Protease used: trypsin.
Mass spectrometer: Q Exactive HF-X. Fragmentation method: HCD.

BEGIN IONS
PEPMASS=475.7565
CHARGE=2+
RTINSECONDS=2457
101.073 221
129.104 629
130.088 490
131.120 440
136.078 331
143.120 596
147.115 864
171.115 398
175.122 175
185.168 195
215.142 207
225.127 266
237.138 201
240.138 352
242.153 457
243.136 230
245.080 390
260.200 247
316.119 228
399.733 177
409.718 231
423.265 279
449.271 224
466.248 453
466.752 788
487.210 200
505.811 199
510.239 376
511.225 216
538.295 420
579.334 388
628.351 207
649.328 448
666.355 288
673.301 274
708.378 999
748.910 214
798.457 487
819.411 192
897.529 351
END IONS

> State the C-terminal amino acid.
K = lysine.

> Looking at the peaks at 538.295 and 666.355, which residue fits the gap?
The gap is 128.060, which matches glutamine (Q), residue mass 128.059.

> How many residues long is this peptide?
Number of residues: 8.

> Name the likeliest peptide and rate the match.
QGVQDYLK - confident, 99%

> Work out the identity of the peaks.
{"y1": 147.115, "precursor-H2O++": 466.752, "y1-H2O": 129.104, "y1-NH3": 130.088, "y5-NH3": 649.328, "y4": 538.295, "b5-H2O": 510.239, "imm Y": 136.078, "y5": 666.355, "y3": 423.265, "b6-H2O": 673.301, "y2": 260.200, "a1": 101.073, "b5-NH3": 511.225}